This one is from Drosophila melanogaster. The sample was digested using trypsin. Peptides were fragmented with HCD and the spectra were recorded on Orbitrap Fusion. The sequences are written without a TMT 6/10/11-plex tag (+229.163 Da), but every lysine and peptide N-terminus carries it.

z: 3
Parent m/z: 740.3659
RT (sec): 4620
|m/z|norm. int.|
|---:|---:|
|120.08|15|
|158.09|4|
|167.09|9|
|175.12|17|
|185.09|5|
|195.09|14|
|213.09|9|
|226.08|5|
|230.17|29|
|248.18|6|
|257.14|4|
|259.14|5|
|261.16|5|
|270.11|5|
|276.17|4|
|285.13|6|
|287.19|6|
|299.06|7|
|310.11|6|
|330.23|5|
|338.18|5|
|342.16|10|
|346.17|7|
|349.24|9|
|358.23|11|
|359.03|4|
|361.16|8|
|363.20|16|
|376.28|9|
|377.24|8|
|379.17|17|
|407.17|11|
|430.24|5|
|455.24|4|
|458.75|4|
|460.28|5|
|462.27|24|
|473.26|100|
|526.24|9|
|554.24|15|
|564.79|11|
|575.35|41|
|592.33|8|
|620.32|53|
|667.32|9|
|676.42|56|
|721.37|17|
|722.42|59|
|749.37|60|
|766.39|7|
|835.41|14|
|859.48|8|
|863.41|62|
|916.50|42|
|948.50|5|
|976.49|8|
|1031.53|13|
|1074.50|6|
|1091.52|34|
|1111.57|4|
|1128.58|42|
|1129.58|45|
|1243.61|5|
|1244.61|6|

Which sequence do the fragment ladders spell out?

The precursor m/z of 740.3659 at charge 3+ translates to a neutral mass of 2218.076 Da.

Series: y; read from: C-terminus; start: water plus a proton (19.018):
y1 175.12: +156.10 = R
y2 276.17: +101.05 = T
y3 363.20: +87.03 = S
y4 462.27: +99.07 = V
y5 575.35: +113.08 = L/I
y6 722.42: +147.07 = F
y7 859.48: +137.06 = H
y8 916.50: +57.02 = G
y9 1031.53: +115.03 = D
y10 1128.58: +97.05 = P
y11 1243.61: +115.03 = D
How far from the last y ion to MH+? 975.47 = a gap that this step does not resolve

b fragments, read from the N-terminus, starting with one proton (1.007):
b1 287.19: +286.18 = G with the terminal +229.16
b2 358.23: +71.04 = A
b3 473.26: +115.03 = D
b4 620.32: +147.06 = F
b5 749.37: +129.05 = E
b6 863.41: +114.04 = N
b7 976.49: +113.08 = L/I
b8 1091.52: +115.03 = D

The peptide assignment is GADFENLDPDGHFIVSTR, for which the calculated mass is 2218.086 Da. Note that the steps do not separate L from I.

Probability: 99%
Annotation: 120.08 -> F immonium, 158.09 -> y1-NH3, 167.09 -> GH-CO internal, 175.12 -> y1, 185.09 -> DP-CO internal, 195.09 -> GH internal, 213.09 -> DP internal, 230.17 -> tag ion, 257.14 -> HF-CO internal, 259.14 -> y2-NH3, 261.16 -> FI internal, 270.11 -> PDG internal, 276.17 -> y2, 285.13 -> HF internal, 287.19 -> b1, 310.11 -> DGH internal, 330.23 -> a2, 342.16 -> GHF internal, 346.17 -> y3-NH3, 358.23 -> b2, 363.20 -> y3, 407.17 -> PDGH internal, 430.24 -> y7²⁺, 455.24 -> b3-H2O, 458.75 -> y8²⁺, 462.27 -> y4, 473.26 -> b3, 554.24 -> PDGHF internal, 564.79 -> y10²⁺, 575.35 -> y5, 592.33 -> a4, 620.32 -> b4, 667.32 -> PDGHFI internal, 721.37 -> a5, 722.42 -> y6, 749.37 -> b5, 835.41 -> a6, 859.48 -> y7, 863.41 -> b6, 916.50 -> y8, 948.50 -> a7, 976.49 -> b7, 1031.53 -> y9, 1074.50 -> b8-NH3, 1091.52 -> b8, 1128.58 -> y10, 1129.58 -> y10 M+1, 1243.61 -> y11, 1244.61 -> y11 M+1